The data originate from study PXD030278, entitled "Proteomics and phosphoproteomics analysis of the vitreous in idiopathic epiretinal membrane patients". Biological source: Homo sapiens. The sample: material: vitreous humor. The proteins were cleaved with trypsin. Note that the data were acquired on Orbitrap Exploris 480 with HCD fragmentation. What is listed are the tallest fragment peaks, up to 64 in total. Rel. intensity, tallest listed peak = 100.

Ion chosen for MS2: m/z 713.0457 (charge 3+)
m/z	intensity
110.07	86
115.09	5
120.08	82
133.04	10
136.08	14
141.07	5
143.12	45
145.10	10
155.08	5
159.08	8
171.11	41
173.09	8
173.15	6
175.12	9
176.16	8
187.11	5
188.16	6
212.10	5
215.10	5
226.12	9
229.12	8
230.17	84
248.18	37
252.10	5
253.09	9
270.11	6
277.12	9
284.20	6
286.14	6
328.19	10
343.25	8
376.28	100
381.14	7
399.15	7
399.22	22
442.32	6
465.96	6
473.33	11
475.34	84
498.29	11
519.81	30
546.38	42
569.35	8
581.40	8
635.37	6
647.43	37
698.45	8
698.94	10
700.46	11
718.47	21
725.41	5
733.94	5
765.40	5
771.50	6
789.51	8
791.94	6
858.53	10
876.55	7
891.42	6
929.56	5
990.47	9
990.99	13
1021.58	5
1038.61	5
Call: AVLDVFEEGTEASAATAVK(tmt) (near certain)
Mods: a TMT 6/10/11-plex tag on K19; Formula: C91[13C]4H154N21[15N]O33; Theoretical neutral mass: 2136.1153 Da; Precursor error: -0.0 ppm; Share of listed intensity explained: 62%; Cleavages seen: 10 of 18; From protein: Alpha-1-antichymotrypsin (SERPINA3, P01011); Residues: 361-379; Observed mass: 2136.115 Da; Residues whose order the peaks leave open: A1-V2, F6-S13
Fragment ions: imm F = 120.08; int. GT-H2O = 141.07; a2 = 143.12; int. AT-CO = 145.10; int. AT-H2O = 155.08; int. GT = 159.08; b2 = 171.11; int. AT = 173.09; int. DV-CO = 187.11; int. DV = 215.10; int. LD = 229.12; whole tag = 230.17; int. FE = 277.12; b3 = 284.20; int. VLD = 328.19; y1 = 376.28; b4 = 399.22; y2 = 475.34; b5 = 498.29; y3 = 546.38; y4 = 647.43; y5-H2O = 700.46; y5 = 718.47; y6 = 789.51; y8-H2O = 929.56